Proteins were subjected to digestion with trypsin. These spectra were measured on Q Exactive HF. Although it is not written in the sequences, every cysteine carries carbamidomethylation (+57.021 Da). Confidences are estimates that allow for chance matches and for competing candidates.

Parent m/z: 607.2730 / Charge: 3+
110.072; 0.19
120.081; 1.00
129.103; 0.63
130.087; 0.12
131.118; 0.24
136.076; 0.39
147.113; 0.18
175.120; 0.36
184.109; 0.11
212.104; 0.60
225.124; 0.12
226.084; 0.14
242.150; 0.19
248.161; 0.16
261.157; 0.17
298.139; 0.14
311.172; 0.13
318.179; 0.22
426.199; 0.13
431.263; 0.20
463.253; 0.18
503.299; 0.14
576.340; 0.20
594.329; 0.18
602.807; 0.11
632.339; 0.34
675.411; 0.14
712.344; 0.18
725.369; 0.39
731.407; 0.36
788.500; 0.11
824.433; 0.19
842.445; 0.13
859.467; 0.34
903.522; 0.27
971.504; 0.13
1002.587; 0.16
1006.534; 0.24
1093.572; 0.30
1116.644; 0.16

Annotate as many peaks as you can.
y(1) 147.113, y(2) 261.157, y(3) 318.179, y(4) 431.263, y(5) 594.329, y(6) 725.369, y(7) 824.433, y(8) 971.504, y(1)-H2O 129.103, y(1)-NH3 130.087, b(2)-H2O 226.084, Imm-F 120.081, Imm-Y 136.076

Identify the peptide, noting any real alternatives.
ENGGTENM[Oxidation]FVMYLGNK
P(correct): 99%

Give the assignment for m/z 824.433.
The peak at m/z 824.433 belongs to y(7), i.e. the last 7 residues (VMYLGNK), charge 1+.

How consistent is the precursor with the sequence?
Error in ppm: +3.0 (calculated m/z 607.2712).